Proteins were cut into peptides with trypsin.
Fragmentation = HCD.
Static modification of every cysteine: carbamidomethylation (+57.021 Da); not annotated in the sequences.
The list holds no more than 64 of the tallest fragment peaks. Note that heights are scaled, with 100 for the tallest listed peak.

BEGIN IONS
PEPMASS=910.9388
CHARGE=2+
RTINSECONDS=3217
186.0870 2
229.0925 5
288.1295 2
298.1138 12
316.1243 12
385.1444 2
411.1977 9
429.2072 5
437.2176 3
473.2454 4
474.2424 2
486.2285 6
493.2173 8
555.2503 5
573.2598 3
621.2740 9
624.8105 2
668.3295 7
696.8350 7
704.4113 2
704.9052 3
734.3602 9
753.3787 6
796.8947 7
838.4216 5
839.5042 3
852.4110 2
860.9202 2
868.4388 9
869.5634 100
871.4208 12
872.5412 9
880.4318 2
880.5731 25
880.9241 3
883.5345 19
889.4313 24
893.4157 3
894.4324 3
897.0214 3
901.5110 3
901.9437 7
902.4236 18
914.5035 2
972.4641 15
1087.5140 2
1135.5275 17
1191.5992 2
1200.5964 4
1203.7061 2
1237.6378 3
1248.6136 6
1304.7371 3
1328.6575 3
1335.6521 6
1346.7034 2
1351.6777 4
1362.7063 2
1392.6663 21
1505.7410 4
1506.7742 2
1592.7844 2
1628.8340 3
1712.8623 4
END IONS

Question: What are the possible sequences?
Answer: [+43.0058]-GQSLGSLYTHLQGCTR
Probability correct: 99%

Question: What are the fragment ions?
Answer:
m/z 186.09: QG internal
m/z 229.09: b(2)
m/z 288.13: a(3)
m/z 298.11: b(3)-H2O
m/z 316.12: b(3)
m/z 411.20: b(4)-H2O
m/z 429.21: b(4)
m/z 486.23: b(5)
m/z 493.22: y(4)
m/z 555.25: b(6)-H2O
m/z 573.26: b(6)
m/z 621.27: y(5)
m/z 624.81: y(10)^2
m/z 668.33: y(11)^2
m/z 696.84: y(12)^2
m/z 734.36: y(6)
m/z 753.38: y(13)^2
m/z 796.89: y(14)^2
m/z 852.41: y(15)-NH3^2
m/z 860.92: y(15)^2
m/z 871.42: y(7)
m/z 902.42: parent-NH3^2
m/z 972.46: y(8)
m/z 1087.51: b(10)
m/z 1135.53: y(9)
m/z 1200.60: b(11)
m/z 1248.61: y(10)
m/z 1328.66: b(12)
m/z 1335.65: y(11)
m/z 1392.67: y(12)
m/z 1505.74: y(13)
m/z 1592.78: y(14)

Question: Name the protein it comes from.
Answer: Envoplakin (EVPL, Q92817), residues 222 to 237.

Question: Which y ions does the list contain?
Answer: y4, y5, y6, y7, y8, y9, y10, y11, y12, y13, y14 and y15.

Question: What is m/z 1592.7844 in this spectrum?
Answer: The peak at m/z 1592.7844 is y(14): the last 14 residues (SLGSLYTHLQGCTR), charge 1+.